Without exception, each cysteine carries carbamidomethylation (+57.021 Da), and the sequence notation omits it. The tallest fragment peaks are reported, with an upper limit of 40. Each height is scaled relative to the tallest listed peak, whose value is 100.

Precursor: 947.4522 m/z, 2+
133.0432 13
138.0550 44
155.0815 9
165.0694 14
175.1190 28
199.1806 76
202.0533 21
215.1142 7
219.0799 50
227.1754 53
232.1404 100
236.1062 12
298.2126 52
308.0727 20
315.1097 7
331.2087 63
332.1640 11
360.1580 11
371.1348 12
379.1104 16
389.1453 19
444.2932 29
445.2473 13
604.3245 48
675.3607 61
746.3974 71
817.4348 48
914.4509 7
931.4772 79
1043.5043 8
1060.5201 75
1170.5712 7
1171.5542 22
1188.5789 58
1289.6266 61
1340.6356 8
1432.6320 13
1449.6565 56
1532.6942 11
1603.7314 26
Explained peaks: y1 +R at 175.12 | y2 +G at 232.14 | y3 +V at 331.21 | y4 +I at 444.29 | y5 +C at 604.32 | y6 +A at 675.36 | y7 +A at 746.40 | y8 +A at 817.43 | y9 +N at 931.48 | y10 +E at 1060.52 | y11 +Q at 1188.58 | y12 +T at 1289.63 | y13 +C at 1449.66 | b2 +LI at 227.18 | b3 +A at 298.21 | b4 +M(ox) at 445.25 | y2-NH3 at 215.11 | y9-NH3 at 914.45 | y11-H2O at 1170.57 | y11-NH3 at 1171.55 | y13-NH3 at 1432.63 | y14-CH4SO at 1532.69 | y15-CH4SO at 1603.73 | a2 at 199.18 | int(AM(ox)) at 219.08 | int(M(ox)C) at 308.07 | int(IAM(ox)) at 332.16 | int(AM(ox)C) at 379.11 | Imm-C(cam) at 133.04
Match: LIAM(ox)CTQENAAACIVGR
Certainty: firm
Other candidates: nothing close
PTMs: oxidation on M4
Elemental formula: C76H132N24O26S3
Theoretical neutral mass: 1892.8907 Da
Precursor error: -0.4 ppm
Cleavages seen: 15 of 16
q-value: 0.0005

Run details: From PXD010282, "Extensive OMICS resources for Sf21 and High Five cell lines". Species listed for the study: Spodoptera frugiperda and Trichoplusia ni. Sample conditions: strain: Sf21; material: cells; extract: tryptic peptides, high pH reversed-phase prefractionated; method: MaxQuant Andromeda peak list, HCD FTMS. The enzyme used for digestion was trypsin. Charge deconvolution was applied to those fragments whose charge was readable.